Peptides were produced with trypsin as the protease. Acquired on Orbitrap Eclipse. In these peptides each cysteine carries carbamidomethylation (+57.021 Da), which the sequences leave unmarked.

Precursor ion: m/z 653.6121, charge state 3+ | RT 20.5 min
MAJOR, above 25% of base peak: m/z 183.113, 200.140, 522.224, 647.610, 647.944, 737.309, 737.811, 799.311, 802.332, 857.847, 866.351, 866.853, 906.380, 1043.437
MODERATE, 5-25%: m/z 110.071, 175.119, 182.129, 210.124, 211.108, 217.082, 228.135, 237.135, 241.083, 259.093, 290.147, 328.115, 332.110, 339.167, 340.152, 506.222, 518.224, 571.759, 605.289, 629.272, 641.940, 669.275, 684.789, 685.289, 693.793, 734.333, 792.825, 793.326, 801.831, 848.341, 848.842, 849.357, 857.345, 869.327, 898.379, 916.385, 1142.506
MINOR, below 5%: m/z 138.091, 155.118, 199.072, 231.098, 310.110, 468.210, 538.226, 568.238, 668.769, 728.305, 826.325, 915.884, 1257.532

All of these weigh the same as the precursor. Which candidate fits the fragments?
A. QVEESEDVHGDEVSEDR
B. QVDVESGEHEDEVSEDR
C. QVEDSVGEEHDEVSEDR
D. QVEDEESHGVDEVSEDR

Chosen: A (QVEESEDVHGDEVSEDR). Ion matches (b and y): 20 for A, 9 for B, 10 for C and 12 for D.

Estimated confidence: 0.99
Annotation:
imm H: 110.071
y1+: 175.119
int. ES-H2O: 199.072
a2+: 200.140
b2-H2O+: 210.124
b2-NH3+: 211.108
int. ES: 217.082
b2+: 228.135
int. EE-CO: 231.098
int. VH: 237.135
int. EE-H2O: 241.083
int. EE: 259.093
y2+: 290.147
int. SED: 332.110
b3-H2O+: 339.167
b3-NH3+: 340.152
b4-H2O+: 468.210
y4+: 506.222
b9-H2O++: 518.224
y9++: 522.224
y10++: 571.759
y5+: 605.289
y11++: 629.272
p-H2O+++: 647.610
p-NH3+++: 647.944
b12-H2O++: 668.769
b12-H2O++ isotope: 669.275
y12-H2O++: 684.789
y12-H2O++ isotope: 685.289
y12++: 693.793
y13-H2O++: 728.305
y6+: 734.333
y13++: 737.309
y13++ isotope: 737.811
y14-H2O++: 792.825
y14-H2O++ isotope: 793.326
b7-H2O+: 799.311
y14++: 801.831
y14++ isotope: 802.332
y7+: 849.357
y15-H2O++: 857.345
y15-H2O++ isotope: 857.847
y15++: 866.351
y15++ isotope: 866.853
b8-H2O+: 898.379
y8+: 906.380
y16++: 915.884
b8+: 916.385
y9+: 1043.437
y10+: 1142.506
y11+: 1257.532